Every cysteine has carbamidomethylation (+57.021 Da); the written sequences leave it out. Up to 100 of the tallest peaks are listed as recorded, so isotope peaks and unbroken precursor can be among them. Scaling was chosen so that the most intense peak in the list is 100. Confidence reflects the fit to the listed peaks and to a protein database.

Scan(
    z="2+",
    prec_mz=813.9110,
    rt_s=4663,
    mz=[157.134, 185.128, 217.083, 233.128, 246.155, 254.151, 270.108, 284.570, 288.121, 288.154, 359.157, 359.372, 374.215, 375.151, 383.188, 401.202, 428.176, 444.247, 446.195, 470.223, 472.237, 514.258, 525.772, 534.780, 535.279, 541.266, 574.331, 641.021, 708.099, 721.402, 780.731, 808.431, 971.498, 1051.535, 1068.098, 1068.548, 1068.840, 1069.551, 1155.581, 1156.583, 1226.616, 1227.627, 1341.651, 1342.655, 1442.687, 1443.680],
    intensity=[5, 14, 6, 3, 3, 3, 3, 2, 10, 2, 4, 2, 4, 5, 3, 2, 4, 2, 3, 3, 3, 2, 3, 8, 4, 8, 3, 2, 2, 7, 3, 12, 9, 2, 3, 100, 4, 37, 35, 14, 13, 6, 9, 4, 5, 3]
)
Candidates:
* LATDASPYSFTVQAR, secure, 99%
Intensity explained: 89%
Bonds covered: 11 of 14
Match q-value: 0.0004
Stretches of unproven order: L1-A2, T11-V12, A14-R15
Peak identities: [(157.134, "a2"), (185.128, "b2"), (217.083, "internal TD"), (246.155, "y2"), (270.108, "internal ATD-H2O"), (288.121, "internal ATD"), (359.157, "internal ATDA"), (374.215, "y3"), (375.151, "internal TDAS"), (383.188, "b4-H2O"), (401.202, "b4"), (444.247, "a5"), (472.237, "b5"), (525.772, "y9-H2O^2"), (534.780, "y9^2"), (535.279, "y9^2 13C"), (541.266, "b6-H2O"), (574.331, "y5"), (721.402, "y6"), (808.431, "y7"), (971.498, "y8"), (1068.548, "y9"), (1069.551, "y9 13C"), (1155.581, "y10"), (1156.583, "y10 13C"), (1226.616, "y11"), (1227.627, "y11 13C"), (1341.651, "y12"), (1342.655, "y12 13C"), (1442.687, "y13"), (1443.680, "y13 13C")]

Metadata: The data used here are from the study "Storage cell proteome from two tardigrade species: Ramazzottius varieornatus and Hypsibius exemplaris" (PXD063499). The study covers Ramazzottius varieornatus and Hypsibius exemplaris. Sample conditions: material: storage cells; treatment: starved 48 h. Digestion protease: trypsin. Mass spectrometer Orbitrap Exploris 480, fragmentation HCD.